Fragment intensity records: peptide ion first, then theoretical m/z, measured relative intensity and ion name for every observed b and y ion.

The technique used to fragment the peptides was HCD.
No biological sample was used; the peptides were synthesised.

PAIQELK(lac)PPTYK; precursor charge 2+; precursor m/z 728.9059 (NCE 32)
147.11 88 y1+
169.10 58 b2+
282.18 38 b3+
310.18 9 y2+
410.24 8 b4+
411.22 6 y3+
475.27 3 b8++
508.28 6 y4+
539.28 10 b5+
588.32 2 y9++
605.33 100 y5+
680.38 3 y11++
805.45 13 y6+
852.48 5 b7+
918.53 6 y7+
1047.57 18 y8+
1147.64 2 b10+
1175.63 17 y9+
1288.71 1 y10+
1359.75 2 y11+

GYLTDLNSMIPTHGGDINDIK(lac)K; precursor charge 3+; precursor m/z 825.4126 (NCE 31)
147.11 100 y1+
221.09 61 b2+
334.18 14 b3+
345.20 1 y5++
347.23 27 y2+
435.22 10 b4+
460.31 8 y3+
550.25 8 b5+
575.34 5 y4+
584.80 22 y10++
683.85 28 y12++
689.38 7 y5+
805.91 3 y14++
849.43 3 y15++
906.45 22 y16++
950.45 11 b18++
962.99 12 y17++
974.52 1 y8+
1020.51 31 y18++
1031.54 12 y9+
1071.03 11 y19++
1108.53 2 b10+
1168.60 20 y10+
1205.59 2 b11+
1269.64 2 y11+
1366.70 48 y12+

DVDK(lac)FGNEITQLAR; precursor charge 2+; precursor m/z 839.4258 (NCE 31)
175.12 28 y1+
215.10 28 b2+
246.16 22 y2+
330.13 14 b3+
359.24 15 y3+
424.69 1 b7++
487.30 13 y4+
489.21 2 b8++
501.27 3 y9++
530.25 22 b4+
574.81 1 y10++
588.35 28 y5+
660.31 2 b11++
674.86 1 y11++
677.31 5 b5+
701.43 20 y6+
732.38 1 y12++
734.34 3 b6+
830.47 21 y7+
848.38 1 b7+
944.52 13 y8+
977.42 5 b8+
1001.54 100 y9+
1148.61 66 y10+
1319.61 1 b11+
1348.72 6 y11+
1463.75 5 y12+

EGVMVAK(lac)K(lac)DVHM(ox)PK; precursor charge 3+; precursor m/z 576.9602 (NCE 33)
147.11 47 y1+
187.07 69 b2+
244.17 52 y2+
286.14 34 b3+
371.68 3 y6++
391.20 30 y3+
471.74 14 y7++
528.26 27 y4+
571.80 48 y8++
607.32 100 y9++
627.33 13 y5+
656.85 48 y10++
722.37 23 y11++
742.36 28 y6+
743.36 15 b12++
942.47 43 y7+
1142.59 7 y8+
1213.62 11 y9+